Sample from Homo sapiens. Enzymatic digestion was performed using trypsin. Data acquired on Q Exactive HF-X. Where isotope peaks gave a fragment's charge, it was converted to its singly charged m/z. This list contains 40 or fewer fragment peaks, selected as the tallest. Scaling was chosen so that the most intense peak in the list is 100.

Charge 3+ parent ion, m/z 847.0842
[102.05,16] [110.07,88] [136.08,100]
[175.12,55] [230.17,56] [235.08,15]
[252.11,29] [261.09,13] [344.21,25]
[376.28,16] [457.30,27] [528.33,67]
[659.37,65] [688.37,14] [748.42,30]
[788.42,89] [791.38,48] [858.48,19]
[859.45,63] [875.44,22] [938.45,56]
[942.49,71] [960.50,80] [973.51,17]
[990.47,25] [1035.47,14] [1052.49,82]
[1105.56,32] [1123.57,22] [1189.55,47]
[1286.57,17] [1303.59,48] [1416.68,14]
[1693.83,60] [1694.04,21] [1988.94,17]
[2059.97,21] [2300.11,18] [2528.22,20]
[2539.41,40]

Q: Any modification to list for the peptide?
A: Yes, the following: a TMT 6/10/11-plex tag on the N-terminus and carbamidomethylation on C17.

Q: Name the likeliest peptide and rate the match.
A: [TMT6plex]-NLAMEATYINHNFSQQC[Carbamidomethyl]LR (99%)

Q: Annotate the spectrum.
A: E immonium 102.05 | H immonium 110.07 | Y immonium 136.08 | y1 175.12 | intact tag 230.17 | internal-NH 252.11 | internal-ME 261.09 | b1 344.21 | b2 457.30 | b3 528.33 | b4 659.37 | b5 788.42 | y6 791.38 | b6 859.45 | y7 938.45 | b7-H2O 942.49 | b7 960.50 | y8-NH3 1035.47 | y8 1052.49 | b8-H2O 1105.56 | b8 1123.57 | y9 1189.55 | y10-NH3 1286.57 | y10 1303.59 | y11 1416.68

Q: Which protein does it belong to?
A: Eukaryotic translation initiation factor 3 subunit D (EIF3D, O15371), residues 311 to 329.

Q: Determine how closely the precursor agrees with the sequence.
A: The calculated m/z equals 847.0843; accordingly, the error equals -0.1 ppm.

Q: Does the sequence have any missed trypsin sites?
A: None were missed.

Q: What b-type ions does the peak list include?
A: b1, b2, b3, b4, b5, b6, b7 and b8.